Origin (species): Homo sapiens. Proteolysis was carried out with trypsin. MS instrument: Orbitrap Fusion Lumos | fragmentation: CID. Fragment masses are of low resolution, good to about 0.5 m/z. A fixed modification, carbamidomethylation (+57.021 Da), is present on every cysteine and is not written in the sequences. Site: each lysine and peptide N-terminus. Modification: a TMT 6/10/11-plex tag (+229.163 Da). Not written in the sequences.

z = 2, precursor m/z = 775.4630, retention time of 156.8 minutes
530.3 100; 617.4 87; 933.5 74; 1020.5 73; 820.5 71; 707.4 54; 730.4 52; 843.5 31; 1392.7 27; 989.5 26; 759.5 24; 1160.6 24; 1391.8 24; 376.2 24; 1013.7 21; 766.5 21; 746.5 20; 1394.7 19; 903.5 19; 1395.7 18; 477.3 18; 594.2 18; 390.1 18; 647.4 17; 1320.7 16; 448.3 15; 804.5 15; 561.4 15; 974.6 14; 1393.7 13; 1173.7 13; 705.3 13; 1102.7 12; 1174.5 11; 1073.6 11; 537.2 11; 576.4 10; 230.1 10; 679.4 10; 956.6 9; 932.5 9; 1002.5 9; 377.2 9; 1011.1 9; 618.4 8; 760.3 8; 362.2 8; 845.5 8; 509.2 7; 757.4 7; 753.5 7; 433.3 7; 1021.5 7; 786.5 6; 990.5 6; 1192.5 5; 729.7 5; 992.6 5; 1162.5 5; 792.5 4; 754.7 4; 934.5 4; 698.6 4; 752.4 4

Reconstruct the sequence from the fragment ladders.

Since the precursor at m/z 775.4630 has charge 2+, its neutral mass is 1548.911 Da.

y series from the C-terminal end, starting value H2O + H+ (19.018):
y1 376.2: +357.2 = K(+229.16)
y2 433.3: +57.1 = G
y3 530.3: +97.0 = P
y4 617.4: +87.1 = S
y5 730.4: +113.0 = L/I
y6 843.5: +113.1 = L/I
y7 956.6: +113.1 = L/I
y8 1013.7: +57.1 = G
y9 1160.6: +146.9 = F
From the last y ion to the intact peptide (MH+): 389.3 = C(+57.02) with the terminal +229.16

b series read N-terminus first; origin at a proton (1.007):
b1 390.1: +389.1 = C(+57.02) with the terminal +229.16
b2 537.2: +147.1 = F
b3 594.2: +57.0 = G
b4 707.4: +113.2 = L/I
b5 820.5: +113.1 = L/I
b6 933.5: +113.0 = L/I
b7 1020.5: +87.0 = S
Last b ion to whole peptide (MH+, less water): 511.4 = a gap that this step does not resolve

The spectrum is assigned to CFGLLLSPGK, calculated mass 1548.910 Da. The masses do not tell L from I, so that choice is not read from the ladders.

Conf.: very high, 99%
Labelled peaks:
* 376.2 = y1
* 433.3 = y2
* 530.3 = y3
* 617.4 = y4
* 730.4 = y5
* 843.5 = y6
* 956.6 = y7
* 1013.7 = y8
* 1160.6 = y9
* 390.1 = b1
* 537.2 = b2
* 594.2 = b3
* 707.4 = b4
* 820.5 = b5
* 933.5 = b6
* 1020.5 = b7
* 576.4 = b3-H2O
* 1002.5 = b7-H2O
* 362.2 = a1
* 509.2 = a2
* 679.4 = a4
* 792.5 = a5
* 992.6 = a7
* 766.5 = p-H2O 2+
* 618.4 = y4 iso1
* 934.5 = b6 iso1
* 1021.5 = b7 iso1